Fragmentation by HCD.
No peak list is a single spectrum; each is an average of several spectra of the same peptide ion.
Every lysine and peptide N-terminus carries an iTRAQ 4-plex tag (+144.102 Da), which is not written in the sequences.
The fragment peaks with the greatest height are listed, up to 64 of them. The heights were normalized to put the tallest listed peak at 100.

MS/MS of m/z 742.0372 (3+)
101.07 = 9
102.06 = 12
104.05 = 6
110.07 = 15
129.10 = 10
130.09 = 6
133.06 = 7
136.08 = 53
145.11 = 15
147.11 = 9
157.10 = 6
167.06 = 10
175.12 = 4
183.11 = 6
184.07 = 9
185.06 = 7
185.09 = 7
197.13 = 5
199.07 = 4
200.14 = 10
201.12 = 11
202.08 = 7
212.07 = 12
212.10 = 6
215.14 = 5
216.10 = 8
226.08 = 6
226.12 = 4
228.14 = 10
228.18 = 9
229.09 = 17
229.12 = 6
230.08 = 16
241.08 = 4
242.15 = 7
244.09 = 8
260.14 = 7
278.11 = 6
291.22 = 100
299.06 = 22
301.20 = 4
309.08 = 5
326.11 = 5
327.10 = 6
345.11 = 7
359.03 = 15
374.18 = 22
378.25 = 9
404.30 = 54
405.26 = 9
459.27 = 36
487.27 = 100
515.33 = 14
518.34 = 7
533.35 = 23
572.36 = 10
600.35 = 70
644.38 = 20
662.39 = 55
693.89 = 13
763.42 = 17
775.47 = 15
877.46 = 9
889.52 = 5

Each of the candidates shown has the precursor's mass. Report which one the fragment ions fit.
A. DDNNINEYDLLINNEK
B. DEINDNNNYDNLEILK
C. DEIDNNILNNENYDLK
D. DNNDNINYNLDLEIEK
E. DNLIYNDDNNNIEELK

Option E. Matches among the b and y ions: 2 for A, 3 for B, 3 for C, 6 for D and 12 for E.

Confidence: high, 99%
Annotated peaks: 291.22 is y1, 404.30 is y2, 533.35 is y3, 662.39 is y4, 775.47 is y5, 889.52 is y6, 260.14 is b1, 374.18 is b2, 487.27 is b3, 600.35 is b4, 763.42 is b5, 877.46 is b6, 515.33 is y3-H2O, 644.38 is y4-H2O, 459.27 is a3, 572.36 is a4, 200.14 is int(NL-CO), 202.08 is int(ND-CO), 228.14 is int(NL), 229.09 is int(NN), 230.08 is int(ND), 278.11 is int(YN), 345.11 is int(NDD), 102.06 is imm E, 136.08 is imm Y, 145.11 is intact tag